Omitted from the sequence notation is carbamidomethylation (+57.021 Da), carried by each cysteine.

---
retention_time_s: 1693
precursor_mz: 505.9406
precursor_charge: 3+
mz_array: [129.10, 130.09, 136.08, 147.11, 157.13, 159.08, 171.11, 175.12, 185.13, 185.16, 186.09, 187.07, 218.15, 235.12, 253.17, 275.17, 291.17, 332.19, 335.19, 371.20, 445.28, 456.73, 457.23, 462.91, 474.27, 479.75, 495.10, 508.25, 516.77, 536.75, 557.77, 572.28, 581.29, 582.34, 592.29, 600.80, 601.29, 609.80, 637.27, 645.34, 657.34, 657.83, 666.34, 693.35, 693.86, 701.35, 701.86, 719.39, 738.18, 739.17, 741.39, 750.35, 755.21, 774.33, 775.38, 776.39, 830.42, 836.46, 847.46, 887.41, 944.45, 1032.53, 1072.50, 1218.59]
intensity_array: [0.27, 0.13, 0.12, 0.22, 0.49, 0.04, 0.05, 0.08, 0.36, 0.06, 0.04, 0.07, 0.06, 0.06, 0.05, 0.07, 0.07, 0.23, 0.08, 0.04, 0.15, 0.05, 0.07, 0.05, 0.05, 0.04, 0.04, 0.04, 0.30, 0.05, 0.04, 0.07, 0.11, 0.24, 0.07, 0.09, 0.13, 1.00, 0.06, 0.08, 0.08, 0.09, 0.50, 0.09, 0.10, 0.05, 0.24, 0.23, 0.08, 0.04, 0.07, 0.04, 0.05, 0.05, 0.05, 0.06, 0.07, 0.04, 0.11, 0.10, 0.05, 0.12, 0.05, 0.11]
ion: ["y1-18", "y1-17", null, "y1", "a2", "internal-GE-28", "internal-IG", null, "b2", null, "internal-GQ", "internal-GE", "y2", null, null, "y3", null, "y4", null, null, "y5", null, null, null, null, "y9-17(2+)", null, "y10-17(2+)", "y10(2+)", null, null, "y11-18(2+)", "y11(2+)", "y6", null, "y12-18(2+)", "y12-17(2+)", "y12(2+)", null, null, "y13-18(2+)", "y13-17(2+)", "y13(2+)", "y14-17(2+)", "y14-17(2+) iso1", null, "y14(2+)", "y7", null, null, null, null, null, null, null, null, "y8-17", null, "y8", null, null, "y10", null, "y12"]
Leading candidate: LAIGEGQQHHLGGAK
Reliability: 0.99
Share of listed intensity explained: 77%
Backbone bonds with an ion: 13 of 14
Protein: Fibrinogen gamma chain (FGG, A0A6J2DFB1)
Location: 418-432
Precursor neutral mass: 1514.800 Da
Order not fixed by the main ion series: G6-Q7

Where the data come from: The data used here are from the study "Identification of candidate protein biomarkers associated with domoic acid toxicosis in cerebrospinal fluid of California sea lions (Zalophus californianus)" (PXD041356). The sample was obtained from Zalophus californianus. Experimental condition: material: cerebrospinal fluid; setting: stranded animals in rehabilitation, collected post-mortem. Proteolysis was carried out with trypsin. Measured on Orbitrap Fusion Lumos.